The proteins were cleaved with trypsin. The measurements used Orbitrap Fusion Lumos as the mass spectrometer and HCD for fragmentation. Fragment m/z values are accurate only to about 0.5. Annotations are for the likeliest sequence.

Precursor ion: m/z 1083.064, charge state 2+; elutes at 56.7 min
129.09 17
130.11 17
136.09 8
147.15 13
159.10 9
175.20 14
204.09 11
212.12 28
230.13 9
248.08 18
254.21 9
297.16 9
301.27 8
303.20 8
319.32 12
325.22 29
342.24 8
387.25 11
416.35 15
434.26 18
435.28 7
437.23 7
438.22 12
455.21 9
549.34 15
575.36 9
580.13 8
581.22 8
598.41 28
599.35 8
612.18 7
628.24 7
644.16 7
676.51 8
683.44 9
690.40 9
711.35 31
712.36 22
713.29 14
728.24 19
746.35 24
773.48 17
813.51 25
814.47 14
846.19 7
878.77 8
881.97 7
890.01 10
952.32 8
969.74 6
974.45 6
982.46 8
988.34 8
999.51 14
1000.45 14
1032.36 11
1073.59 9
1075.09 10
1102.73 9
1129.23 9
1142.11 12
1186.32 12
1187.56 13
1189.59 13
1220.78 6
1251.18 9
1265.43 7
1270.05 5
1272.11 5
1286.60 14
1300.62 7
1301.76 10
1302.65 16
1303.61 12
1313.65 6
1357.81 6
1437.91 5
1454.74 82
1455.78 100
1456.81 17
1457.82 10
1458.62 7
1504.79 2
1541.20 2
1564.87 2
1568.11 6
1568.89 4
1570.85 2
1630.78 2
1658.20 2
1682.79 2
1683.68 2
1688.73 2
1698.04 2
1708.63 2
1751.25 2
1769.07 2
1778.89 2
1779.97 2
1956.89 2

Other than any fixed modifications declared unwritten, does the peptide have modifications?
Nope.

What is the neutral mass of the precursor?
2164.113 Da, obtained as 2 × (m/z − 1.00728).

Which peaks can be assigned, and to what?
175.20 (y1 +R) | 303.20 (y2 +Q) | 416.35 (y3 +L) | 773.48 (y6 +EID) | 1286.60 (y11) | 1357.81 (y12 +A) | 1454.74 (y13 +P) | 728.24 (y13++) | 1778.89 (y16 +PNI) | 890.01 (y16++) | 387.25 (b4) | 598.41 (b6 +PN) | 711.35 (b7 +I) | 1437.91 (y13-NH3) | 254.21 (b3-H2O) | 581.22 (b6-NH3) | 1504.79 (b15-NH3) | 683.44 (a7) | 599.35 (b6 iso1) | 1779.97 (y16 iso1)

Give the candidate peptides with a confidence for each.
ITGDPNIPAGQQTVEIDLQR
Confidence in the match: 0.98

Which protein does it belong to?
F-box only protein 31 (Fbxo31, Q3TQF0), residues 317 to 336.

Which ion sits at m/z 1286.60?
The signal at m/z 1286.60 is annotated y11: the last 11 residues (GQQTVEIDLQR), charge 1+.

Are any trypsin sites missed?
None were missed.